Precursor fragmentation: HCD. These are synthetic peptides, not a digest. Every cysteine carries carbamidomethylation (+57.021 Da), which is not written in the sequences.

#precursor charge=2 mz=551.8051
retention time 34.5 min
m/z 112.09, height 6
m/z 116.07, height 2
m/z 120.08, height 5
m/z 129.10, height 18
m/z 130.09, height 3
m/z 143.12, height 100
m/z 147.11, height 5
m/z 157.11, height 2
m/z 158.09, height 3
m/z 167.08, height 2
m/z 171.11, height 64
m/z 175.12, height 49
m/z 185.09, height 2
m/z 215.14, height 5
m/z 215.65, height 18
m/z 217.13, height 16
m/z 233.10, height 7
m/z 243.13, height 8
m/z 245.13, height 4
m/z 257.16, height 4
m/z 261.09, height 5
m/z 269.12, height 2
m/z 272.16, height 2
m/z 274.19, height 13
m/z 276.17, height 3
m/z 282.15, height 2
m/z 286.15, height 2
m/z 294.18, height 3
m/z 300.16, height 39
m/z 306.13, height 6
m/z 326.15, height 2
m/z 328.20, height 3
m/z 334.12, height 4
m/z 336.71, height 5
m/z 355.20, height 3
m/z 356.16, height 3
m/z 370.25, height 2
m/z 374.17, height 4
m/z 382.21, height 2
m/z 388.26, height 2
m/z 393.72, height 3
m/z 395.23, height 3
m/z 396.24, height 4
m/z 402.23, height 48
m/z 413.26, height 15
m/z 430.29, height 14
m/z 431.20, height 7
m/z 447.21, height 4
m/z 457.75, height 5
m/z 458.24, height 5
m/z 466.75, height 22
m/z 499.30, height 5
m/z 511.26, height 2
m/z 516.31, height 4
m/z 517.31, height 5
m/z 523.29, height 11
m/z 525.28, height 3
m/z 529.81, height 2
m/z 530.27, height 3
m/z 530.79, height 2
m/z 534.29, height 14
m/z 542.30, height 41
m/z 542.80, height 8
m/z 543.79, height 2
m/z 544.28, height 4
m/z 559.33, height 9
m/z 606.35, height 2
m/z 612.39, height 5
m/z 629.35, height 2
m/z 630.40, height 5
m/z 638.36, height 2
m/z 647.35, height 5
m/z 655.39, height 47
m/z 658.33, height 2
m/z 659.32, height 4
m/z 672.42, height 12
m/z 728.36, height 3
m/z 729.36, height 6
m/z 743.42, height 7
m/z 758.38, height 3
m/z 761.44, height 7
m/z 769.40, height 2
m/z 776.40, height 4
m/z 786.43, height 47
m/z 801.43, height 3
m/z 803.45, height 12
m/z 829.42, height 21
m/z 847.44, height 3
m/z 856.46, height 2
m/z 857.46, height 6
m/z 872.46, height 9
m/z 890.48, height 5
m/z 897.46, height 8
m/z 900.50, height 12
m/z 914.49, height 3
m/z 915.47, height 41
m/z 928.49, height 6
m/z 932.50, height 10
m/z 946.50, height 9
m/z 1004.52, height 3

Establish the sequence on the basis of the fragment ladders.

With a charge of 2+, the precursor at m/z 551.8051 amounts to 1101.596 Da as a neutral molecule.

With water plus a proton (19.018) as the starting point, the y ladder from the C-terminus reads:
y1 175.12: +156.10 = R
y2 274.19: +99.07 = V
y3 430.29: +156.10 = R
y4 559.33: +129.04 = E
y5 672.42: +113.09 = L/I
y6 803.45: +131.03 = M
y7 932.50: +129.05 = E
MH+ exceeds the last y ion by 170.10, corresponding to perhaps A + V, or G + L/I (order unknown)

Here is the b series, read from the N-terminus and starting from a proton (1.007):
b2 171.11: +170.10 = perhaps A + V, or G + L/I (order unknown)
b3 300.16: +129.05 = E
b4 431.20: +131.04 = M
b5 544.28: +113.08 = L/I
b7 829.42: +285.14 = perhaps E + R, or V + W (order unknown)
b8 928.49: +99.07 = V
MH+ minus water minus the last b ion: 156.10 = R

From these steps alone: {170.10}EMLERVR. Each L may be isoleucine.

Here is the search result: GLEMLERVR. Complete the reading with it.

- GL: calculated 170.106, observed 170.10
Whole peptide: calculated 1101.596 Da, measured 1101.596.

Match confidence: 99%
Matched peaks: imm R-17 (112.09); a2 (143.12); y1-18 (157.11); y1-17 (158.09); b2 (171.11); y1 (175.12); internal LE-28 (215.14); internal EM-28 (233.10); internal LE (243.13); internal ML (245.13); y2-17 (257.16); internal EM (261.09); a3 (272.16); y2 (274.19); b3-18 (282.15); internal ER (286.15); b3 (300.16); y5^2 (336.71); internal LEM-18 (356.16); internal LEM (374.17); y6-17^2 (393.72); y6^2 (402.23); y3-17 (413.26); y3 (430.29); b4 (431.20); y7-18^2 (457.75); y7-17^2 (458.24); y7^2 (466.75); y8^2 (523.29); internal MLER (530.27); y4-17 (542.30); p-18^2 (542.80); b5 (544.28); y4 (559.33); y5-17 (655.39); y5 (672.42); y6-17 (786.43); a7 (801.43); y6 (803.45); b7 (829.42); a8 (900.50); y7-18 (914.49); y7-17 (915.47); b8 (928.49); y7 (932.50)